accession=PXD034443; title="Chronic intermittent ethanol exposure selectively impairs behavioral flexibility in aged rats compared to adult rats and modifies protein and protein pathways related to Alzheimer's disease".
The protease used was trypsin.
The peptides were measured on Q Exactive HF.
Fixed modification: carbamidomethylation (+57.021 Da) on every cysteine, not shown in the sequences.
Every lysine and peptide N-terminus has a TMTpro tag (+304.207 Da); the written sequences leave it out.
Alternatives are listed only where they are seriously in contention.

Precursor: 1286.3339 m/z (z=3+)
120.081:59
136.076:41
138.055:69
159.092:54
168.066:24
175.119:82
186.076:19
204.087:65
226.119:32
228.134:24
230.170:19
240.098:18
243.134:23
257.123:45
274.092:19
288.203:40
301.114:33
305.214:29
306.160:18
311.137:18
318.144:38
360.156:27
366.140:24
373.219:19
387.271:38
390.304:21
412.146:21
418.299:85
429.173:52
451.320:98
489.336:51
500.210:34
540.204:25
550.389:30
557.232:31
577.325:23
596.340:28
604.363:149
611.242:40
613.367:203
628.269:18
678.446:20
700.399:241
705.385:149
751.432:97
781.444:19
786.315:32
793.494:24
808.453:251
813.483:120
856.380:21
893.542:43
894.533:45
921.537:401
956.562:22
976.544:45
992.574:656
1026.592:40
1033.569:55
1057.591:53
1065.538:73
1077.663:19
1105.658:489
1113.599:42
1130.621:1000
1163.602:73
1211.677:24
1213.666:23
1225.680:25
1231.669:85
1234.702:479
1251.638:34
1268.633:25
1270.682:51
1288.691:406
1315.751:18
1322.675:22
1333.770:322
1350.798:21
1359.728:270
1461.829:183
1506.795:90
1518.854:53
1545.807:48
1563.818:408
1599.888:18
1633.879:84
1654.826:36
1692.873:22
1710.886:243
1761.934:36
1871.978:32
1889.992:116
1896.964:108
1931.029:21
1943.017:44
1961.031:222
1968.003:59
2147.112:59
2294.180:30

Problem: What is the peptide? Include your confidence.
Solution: LADFGLAIEVQGDQQAWFGFAGTPGYLSPEVLR (confidence 0.99)

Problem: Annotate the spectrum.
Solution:
imm(F): 120.081
imm(Y): 136.076
imm(W): 159.092
y1: 175.119
internal VQ: 228.134
internal IE: 243.134
internal QQ: 257.123
y2: 288.203
internal QGD: 301.114
tag ion: 305.214
internal PGY: 318.144
y3: 387.271
a1: 390.304
b1: 418.299
internal QGDQ: 429.173
b2: 489.336
y5-NH3: 596.340
b3: 604.363
y5: 613.367
y6: 700.399
b4: 751.432
b5: 808.453
y7: 813.483
a6: 893.542
b6: 921.537
y8: 976.544
b7: 992.574
y9: 1033.569
a8: 1077.663
b8: 1105.658
y10-NH3: 1113.599
y10: 1130.621
y11-H2O: 1213.666
y11: 1231.669
b9: 1234.702
y12-H2O: 1270.682
y12: 1288.691
b10-H2O: 1315.751
b10: 1333.770
y13: 1359.728
b11: 1461.829
y14: 1506.795
b12: 1518.854
y15-H2O: 1545.807
y15: 1563.818
b13: 1633.879
y16-H2O: 1692.873
y16: 1710.886
b14: 1761.934
b15-H2O: 1871.978
b15: 1889.992
y17: 1896.964
b16-H2O: 1943.017
b16: 1961.031
y18: 1968.003
b17: 2147.112
b18: 2294.180

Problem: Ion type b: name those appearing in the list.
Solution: b1, b2, b3, b4, b5, b6, b7, b8, b9, b10, b11, b12, b13, b14, b15, b16, b17 and b18.

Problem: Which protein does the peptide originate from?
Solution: Calcium/calmodulin-dependent protein kinase type II subunit beta (Camk2b, P08413), residues 155 to 187; the same sequence is also encoded elsewhere (other genes: 1).